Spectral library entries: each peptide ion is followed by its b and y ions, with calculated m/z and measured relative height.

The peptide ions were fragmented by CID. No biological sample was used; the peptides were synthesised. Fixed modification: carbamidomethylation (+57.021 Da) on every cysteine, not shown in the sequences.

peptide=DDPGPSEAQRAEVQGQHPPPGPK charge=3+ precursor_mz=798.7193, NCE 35
231.061	1	b2
244.166	2	y2
296.676	1	y6^2+
301.187	2	y3
328.114	1	b3
365.206	6	y7^2+
385.135	3	b4
398.240	5	y4
429.235	2	y8^2+
457.746	6	y9^2+
482.188	1	b5
495.293	13	y5
521.775	3	y10^2+
527.233	1	b10^2+
562.752	6	b11^2+
569.220	2	b6
571.309	23	y11^2+
592.345	100	y6
627.273	4	b12^2+
635.831	4	y12^2+
676.807	3	b13^2+
698.263	4	b7
729.404	19	y7
749.400	8	y14^2+
769.300	9	b8
769.348	9	b15^2+
833.377	4	b16^2+
857.463	2	y8
897.358	3	b9
901.906	65	b17^2+
913.469	8	y17^2+
914.484	17	y9
950.433	3	b18^2+
956.985	8	y18^2+
998.959	1	b19^2+
1034.022	13	y20^2+
1042.543	5	y10
1053.460	2	b10
1075.996	6	b21^2+
1082.548	16	y21^2+
1124.497	3	b11
1124.522	3	b22^2+
1141.611	4	y11
1253.539	5	b12
1270.654	1	y12
1352.608	3	b13
1480.666	1	b14
1537.688	1	b15
1665.746	3	b16
1802.805	1	b17

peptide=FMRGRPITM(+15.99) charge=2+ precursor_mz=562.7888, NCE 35
166.053	18	y1
267.101	22	y2
279.116	17	b2
317.173	1	y5^2+
324.674	4	b5^2+
373.200	5	b6^2+
380.185	5	y3
423.734	13	y7^2+
435.217	18	b3
477.238	86	y4
480.266	62	b8^2+
489.255	100	y8^2+
492.239	8	b4
633.339	3	y5
648.340	22	b5
690.360	27	y6
745.393	2	b6
846.461	5	y7
858.477	2	b7
959.524	20	b8
977.502	1	y8

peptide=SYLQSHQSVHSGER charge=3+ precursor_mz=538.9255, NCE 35
175.119	2	y1
251.103	22	b2
293.141	8	y5^2+
304.162	1	y2
342.675	1	y6^2+
358.672	1	b6^2+
361.183	3	y3
364.187	8	b3
386.191	3	y7^2+
422.701	1	b7^2+
448.215	16	y4
450.220	19	y8^2+
466.217	3	b8^2+
492.245	3	b4
515.751	2	b9^2+
518.750	23	y9^2+
562.266	50	y10^2+
579.277	1	b5
584.281	8	b10^2+
585.274	18	y5
626.295	39	y11^2+
627.797	5	b11^2+
656.307	1	b12^2+
682.837	100	y12^2+
684.342	10	y6
716.336	2	b6
720.829	5	b13^2+
764.369	2	y13^2+
771.374	4	y7
844.395	2	b7
899.433	5	y8
931.427	2	b8
1030.495	4	b9
1036.492	1	y9
1123.524	1	y10

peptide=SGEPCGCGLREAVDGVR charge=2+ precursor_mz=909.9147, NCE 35
274.103	1	b3
274.187	1	y2
331.209	48	y3
371.156	1	b4
446.236	3	y4
451.246	1	y8^2+
531.187	1	b5
536.299	1	y10^2+
545.304	2	y5
588.208	1	b6
602.248	1	b11^2+
616.314	8	y11^2+
616.341	8	y6
637.766	1	b12^2+
644.825	4	y12^2+
687.300	1	b13^2+
744.814	1	b14^2+
745.384	5	y7
748.239	3	b7
773.325	100	b15^2+
773.367	100	y14^2+
805.260	1	b8
822.859	2	b16^2+
837.888	4	y15^2+
866.399	8	y16^2+
901.485	52	y8
918.344	1	b9
1014.569	1	y9
1071.591	1	y10
1074.446	2	b10
1203.488	5	b11
1231.621	1	y11
1274.525	4	b12
1288.643	1	y12
1373.594	3	b13
1448.673	1	y13
1488.621	99	b14
1545.642	1	b15
1545.726	1	y14
1644.710	7	b16
1674.769	1	y15